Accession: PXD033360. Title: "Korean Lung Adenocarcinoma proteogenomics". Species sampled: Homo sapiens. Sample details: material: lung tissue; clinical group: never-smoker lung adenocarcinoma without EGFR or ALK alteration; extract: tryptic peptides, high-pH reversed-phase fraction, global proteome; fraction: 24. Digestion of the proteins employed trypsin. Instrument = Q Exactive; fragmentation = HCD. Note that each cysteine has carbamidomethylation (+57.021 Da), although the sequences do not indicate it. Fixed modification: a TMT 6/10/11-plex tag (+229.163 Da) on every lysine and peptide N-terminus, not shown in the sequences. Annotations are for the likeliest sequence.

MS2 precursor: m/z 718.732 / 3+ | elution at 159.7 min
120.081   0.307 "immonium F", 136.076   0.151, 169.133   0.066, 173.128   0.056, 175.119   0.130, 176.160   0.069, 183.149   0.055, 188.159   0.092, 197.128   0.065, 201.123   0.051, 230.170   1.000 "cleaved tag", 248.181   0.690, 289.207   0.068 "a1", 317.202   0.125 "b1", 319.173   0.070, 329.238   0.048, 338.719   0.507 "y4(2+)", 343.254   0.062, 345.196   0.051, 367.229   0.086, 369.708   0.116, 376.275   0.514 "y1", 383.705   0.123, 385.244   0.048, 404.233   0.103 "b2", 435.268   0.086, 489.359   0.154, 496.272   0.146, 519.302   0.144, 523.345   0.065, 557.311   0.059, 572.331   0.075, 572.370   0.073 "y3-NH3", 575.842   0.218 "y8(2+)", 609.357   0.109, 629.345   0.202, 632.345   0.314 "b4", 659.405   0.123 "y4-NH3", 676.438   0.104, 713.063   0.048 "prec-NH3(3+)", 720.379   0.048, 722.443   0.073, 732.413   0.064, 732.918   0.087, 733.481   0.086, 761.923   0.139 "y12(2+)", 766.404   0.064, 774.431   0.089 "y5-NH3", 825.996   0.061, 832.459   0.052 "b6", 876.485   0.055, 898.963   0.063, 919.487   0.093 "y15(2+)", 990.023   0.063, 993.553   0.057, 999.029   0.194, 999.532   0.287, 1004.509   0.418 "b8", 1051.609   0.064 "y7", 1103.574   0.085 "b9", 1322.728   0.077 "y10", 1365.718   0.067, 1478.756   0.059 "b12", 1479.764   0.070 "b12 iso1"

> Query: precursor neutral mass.
2153.174 Da [(m/z − 1.00728) × 3].

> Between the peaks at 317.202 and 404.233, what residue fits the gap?
Gap 87.031: serine (S), residue mass 87.032.

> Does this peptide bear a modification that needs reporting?
No.

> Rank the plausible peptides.
- SSLDSLGDVFLDSGRK (99%)

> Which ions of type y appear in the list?
y1, y4, y7, y8, y10, y12 and y15.

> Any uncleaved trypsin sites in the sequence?
1, C-terminal to R15.